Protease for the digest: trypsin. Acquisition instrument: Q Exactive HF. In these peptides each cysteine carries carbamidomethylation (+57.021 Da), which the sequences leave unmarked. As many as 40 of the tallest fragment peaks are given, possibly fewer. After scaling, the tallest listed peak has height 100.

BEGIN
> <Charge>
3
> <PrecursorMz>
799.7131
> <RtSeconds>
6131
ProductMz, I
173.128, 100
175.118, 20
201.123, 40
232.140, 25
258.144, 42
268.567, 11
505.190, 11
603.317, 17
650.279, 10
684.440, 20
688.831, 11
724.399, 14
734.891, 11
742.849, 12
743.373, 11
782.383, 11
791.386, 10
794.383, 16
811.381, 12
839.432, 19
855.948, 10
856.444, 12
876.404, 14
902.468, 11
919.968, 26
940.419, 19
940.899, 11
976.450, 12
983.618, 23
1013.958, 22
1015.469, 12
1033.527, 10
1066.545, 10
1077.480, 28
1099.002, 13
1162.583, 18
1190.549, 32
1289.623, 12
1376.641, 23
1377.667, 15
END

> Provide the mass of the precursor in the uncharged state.
(m/z − 1.00728) × 3 = 2396.117 Da.

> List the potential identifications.
TVGLFEENMSVLTEEDQKDGR
Match confidence: very high

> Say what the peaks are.
y1 = 175.118 | y2 = 232.140 | y5 = 603.317 | y9 = 1077.480 | y10 = 1190.549 | y11 = 1289.623 | y12 = 1376.641 | y12²⁺ = 688.831 | y14²⁺ = 811.381 | y16²⁺ = 940.419 | y17²⁺ = 1013.958 | y19²⁺ = 1099.002 | b2 = 201.123 | b3 = 258.144 | a2 = 173.128